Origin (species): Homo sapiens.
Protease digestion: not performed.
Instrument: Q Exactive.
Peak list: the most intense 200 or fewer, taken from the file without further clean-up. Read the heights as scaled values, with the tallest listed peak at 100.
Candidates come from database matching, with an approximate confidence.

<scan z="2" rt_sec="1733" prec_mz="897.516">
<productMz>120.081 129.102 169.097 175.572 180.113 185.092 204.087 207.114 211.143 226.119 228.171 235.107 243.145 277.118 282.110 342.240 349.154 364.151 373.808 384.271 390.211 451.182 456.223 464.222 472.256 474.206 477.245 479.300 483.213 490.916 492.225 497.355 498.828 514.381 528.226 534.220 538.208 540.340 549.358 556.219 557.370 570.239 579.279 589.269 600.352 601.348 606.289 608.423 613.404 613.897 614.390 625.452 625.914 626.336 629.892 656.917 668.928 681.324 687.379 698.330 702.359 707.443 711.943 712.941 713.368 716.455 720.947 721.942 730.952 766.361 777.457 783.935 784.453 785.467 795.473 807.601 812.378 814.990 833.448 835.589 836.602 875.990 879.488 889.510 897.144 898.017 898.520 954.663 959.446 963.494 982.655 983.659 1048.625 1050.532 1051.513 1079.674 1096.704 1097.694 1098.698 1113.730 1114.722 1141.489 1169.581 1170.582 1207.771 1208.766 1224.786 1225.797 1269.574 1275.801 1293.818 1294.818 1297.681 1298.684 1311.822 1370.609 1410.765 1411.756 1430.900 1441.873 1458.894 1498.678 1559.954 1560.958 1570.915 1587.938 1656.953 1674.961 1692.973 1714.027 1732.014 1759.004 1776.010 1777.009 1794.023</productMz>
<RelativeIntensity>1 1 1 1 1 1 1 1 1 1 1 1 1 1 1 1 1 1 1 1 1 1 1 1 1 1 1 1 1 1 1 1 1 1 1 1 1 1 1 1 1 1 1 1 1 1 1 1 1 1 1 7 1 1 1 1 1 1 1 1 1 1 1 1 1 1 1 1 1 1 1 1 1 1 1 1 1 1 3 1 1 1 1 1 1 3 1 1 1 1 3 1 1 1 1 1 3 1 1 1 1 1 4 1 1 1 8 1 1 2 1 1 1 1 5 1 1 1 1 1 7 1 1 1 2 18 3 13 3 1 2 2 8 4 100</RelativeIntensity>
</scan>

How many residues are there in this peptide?
Peptide length = 15 residues.

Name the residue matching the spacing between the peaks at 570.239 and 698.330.
The peaks are 128.091 apart, matching lysine (K) with residue mass 128.095.

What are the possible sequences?
VKRLKPLFNKSFEST (0.99)

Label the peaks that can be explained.
120.081 = imm. F | 211.143 = b2-NH3 | 228.171 = b2 | 364.151 = SFE internal | 384.271 = b3 | 390.211 = FNK internal | 451.182 = SFES internal | 472.256 = PLFN internal | 477.245 = FNKS internal | 483.213 = y4 | 497.355 = b4 | 540.340 = b9-NH3(2+) | 570.239 = y5 | 600.352 = PLFNK internal | 608.423 = b5-NH3 | 625.452 = b5 | 687.379 = PLFNKS internal | 698.330 = y6 | 720.947 = b12-H2O(2+) | 783.935 = y13(2+) | 785.467 = b13-H2O(2+) | 812.378 = y7 | 835.589 = b7 | 954.663 = a8 | 959.446 = y8 | 982.655 = b8 | 983.659 = b8+i | 1079.674 = b9-NH3 | 1096.704 = b9 | 1169.581 = y10 | 1170.582 = y10+i | 1207.771 = b10-NH3 | 1208.766 = b10-NH3+i | 1224.786 = b10 | 1225.797 = b10+i | 1293.818 = b11-H2O | 1294.818 = b11-H2O+i | 1297.681 = y11 | 1298.684 = y11+i | 1311.822 = b11 | 1410.765 = y12 | 1430.900 = a12 | 1441.873 = b12-NH3 | 1458.894 = b12 | 1570.915 = b13-NH3 | 1587.938 = b13 | 1656.953 = b14-H2O | 1674.961 = b14 | 1794.023 = precursor

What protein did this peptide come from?
Cation-dependent mannose-6-phosphate receptor (M6PR, P20645), residues 49 to 63.

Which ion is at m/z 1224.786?
m/z: 1224.786 | Ion: b10 | Description: the first 10 residues (VKRLKPLFNK), charge 1+